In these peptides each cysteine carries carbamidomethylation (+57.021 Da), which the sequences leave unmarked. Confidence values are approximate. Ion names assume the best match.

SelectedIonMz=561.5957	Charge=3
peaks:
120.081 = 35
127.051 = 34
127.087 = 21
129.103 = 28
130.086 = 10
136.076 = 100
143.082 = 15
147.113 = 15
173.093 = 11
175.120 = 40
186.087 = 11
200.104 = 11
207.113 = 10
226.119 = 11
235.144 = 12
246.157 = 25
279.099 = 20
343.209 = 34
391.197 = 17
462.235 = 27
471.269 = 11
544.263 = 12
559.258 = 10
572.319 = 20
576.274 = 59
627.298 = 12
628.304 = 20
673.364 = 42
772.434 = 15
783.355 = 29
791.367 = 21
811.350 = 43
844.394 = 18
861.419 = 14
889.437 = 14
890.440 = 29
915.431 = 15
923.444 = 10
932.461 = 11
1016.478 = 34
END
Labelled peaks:
m/z 175.120: y1 +R
m/z 391.197: y3 +SE
m/z 462.235: y4 +A
m/z 576.274: y5 +N
m/z 861.419: y7 +NK[Carbamyl]
m/z 932.461: y8 +A
m/z 143.082: b2 +AA
m/z 559.258: y5-17
m/z 844.394: y7-17
m/z 915.431: y8-17
m/z 544.263: y10-17^2
m/z 136.076: immonium Y
Assignment: AAYDSATAANK[Carbamyl]NASER
Estimated probability: 40%
Precursor neutral mass: 1681.765 Da

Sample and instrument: The biological material was derived from Enterobacter cloacae. Conditions of this sample: strain: ATCC 23355; material: cell lysate; extract: streptavidin enrichment of click-labelled proteins. Proteins were subjected to digestion with trypsin. Acquisition was done on Q Exactive Plus. Charge deconvolution was applied to those fragments whose charge was readable.